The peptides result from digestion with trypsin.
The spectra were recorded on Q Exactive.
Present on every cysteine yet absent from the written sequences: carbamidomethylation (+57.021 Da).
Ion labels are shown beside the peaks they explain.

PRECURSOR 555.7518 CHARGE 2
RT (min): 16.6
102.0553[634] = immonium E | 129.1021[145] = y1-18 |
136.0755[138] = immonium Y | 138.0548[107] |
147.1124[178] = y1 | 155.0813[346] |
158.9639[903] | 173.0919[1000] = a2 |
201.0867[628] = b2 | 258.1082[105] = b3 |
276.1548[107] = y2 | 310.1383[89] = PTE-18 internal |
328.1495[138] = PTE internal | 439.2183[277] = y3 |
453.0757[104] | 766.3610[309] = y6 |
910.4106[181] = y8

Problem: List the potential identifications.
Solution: AEGSPTEYEK [confident]

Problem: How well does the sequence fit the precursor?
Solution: The deviation from the calculated m/z of 555.7511 is +1.2 ppm.